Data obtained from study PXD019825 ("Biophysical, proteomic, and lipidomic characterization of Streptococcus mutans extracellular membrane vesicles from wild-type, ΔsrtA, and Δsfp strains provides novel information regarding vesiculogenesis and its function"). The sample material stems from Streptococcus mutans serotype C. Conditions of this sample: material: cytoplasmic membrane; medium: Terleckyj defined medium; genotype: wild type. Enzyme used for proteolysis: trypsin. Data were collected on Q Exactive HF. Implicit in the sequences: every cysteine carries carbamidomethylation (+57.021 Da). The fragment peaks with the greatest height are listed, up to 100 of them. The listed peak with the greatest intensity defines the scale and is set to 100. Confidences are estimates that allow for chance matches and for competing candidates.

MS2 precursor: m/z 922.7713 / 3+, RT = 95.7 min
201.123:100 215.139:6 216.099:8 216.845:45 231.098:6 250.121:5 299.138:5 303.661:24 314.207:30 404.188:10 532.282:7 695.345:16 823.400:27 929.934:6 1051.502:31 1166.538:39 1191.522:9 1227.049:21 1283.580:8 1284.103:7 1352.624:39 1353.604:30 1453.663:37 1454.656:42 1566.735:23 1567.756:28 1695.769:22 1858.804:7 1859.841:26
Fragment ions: b(2) at 201.12, int(LT) at 215.14, int(AGS) at 216.10, b(3) at 314.21, y(3) at 404.19, y(4) at 532.28, y(5) at 695.35, y(6) at 823.40, y(14)^2 at 929.93, y(8) at 1051.50, y(9) at 1166.54, y(19)^2 at 1191.52, y(20)^2 at 1227.05, y(21)^2 at 1283.58, y(10) at 1352.62, y(11) at 1453.66, y(11) 13C at 1454.66, y(12) at 1566.74, y(13) at 1695.77
Ranked matches: {"TVLAGSTN[Deamidated]YYELTWDLDQYKNDR": 0.85}
Molecular formula: C123H180N30O43; Monoisotopic mass: 2765.2821 Da; Explained intensity: 72%; Precursor neutral mass: 2765.292 Da; Order not fixed by the main ion series: T1-V2, G5-Y9, L16-D17, N21-R23